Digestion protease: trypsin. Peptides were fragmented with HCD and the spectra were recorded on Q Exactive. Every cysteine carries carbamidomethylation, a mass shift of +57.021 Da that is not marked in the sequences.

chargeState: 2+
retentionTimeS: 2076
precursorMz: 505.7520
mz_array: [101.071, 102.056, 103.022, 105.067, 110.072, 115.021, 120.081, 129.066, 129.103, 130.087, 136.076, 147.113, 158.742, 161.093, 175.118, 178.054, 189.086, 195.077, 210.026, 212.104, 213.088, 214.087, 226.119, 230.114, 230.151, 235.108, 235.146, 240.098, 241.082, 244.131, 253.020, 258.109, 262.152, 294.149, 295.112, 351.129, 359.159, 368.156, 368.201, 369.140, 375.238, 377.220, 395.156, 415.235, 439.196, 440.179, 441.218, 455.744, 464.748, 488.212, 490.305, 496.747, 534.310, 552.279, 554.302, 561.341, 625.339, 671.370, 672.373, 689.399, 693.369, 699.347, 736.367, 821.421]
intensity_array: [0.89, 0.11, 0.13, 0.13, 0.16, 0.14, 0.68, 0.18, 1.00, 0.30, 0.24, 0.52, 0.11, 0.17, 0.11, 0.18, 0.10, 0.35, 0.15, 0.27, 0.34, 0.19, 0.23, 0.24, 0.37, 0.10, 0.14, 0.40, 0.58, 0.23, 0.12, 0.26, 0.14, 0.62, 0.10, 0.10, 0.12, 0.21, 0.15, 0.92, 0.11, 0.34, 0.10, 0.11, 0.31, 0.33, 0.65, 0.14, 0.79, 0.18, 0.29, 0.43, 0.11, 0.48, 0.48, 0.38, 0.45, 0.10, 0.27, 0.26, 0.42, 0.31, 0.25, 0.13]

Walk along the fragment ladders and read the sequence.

Precursor at m/z 505.7520 and 2+, hence neutral mass 1009.489 Da.

Reading the y ions from the C-terminus, with water plus a proton (19.018) as the start:
y1 147.113: +128.095 = K
y2 294.149: +147.036 = M(+15.99)
y3 441.218: +147.069 = F
y4 554.302: +113.084 = L/I
y5 625.339: +71.037 = A
The whole peptide (MH+) lies 385.16 above the last y ion, matching unidentified residues

From these steps alone: [385.16 Da]ALFM[+15.9949]K. L = Leu or Ile.

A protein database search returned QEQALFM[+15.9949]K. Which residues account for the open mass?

The gap of 385.16 is QEQ, calculated 385.160.
Total: 1009.490 Da calculated, 1009.489 Da from the precursor.

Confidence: confident
What each peak is: 129.103 y_1-H2O, 369.140 b_3-NH3, 101.071 a_1, 120.081 immonium F, 441.218 y_3, 294.149 y_2, 241.082 b_2-NH3, 147.113 y_1, 552.279 b_5-H2O, 554.302 y_4, 625.339 y_5, 496.747 precursor-H2O^2, 240.098 b_2-H2O, 561.341 y_5-CH4SO, 230.151 y_2-CH4SO, 377.220 y_3-CH4SO, 440.179 b_4-NH3, 699.347 b_6-H2O, 439.196 b_4-H2O, 130.087 y_1-NH3, 490.305 y_4-CH4SO, 689.399 y_6-CH4SO, 258.109 b_2, 736.367 y_6-NH3, 230.114 a_2, 368.156 b_3-H2O, 102.056 immonium E, 295.112 int(FM[+15.9949])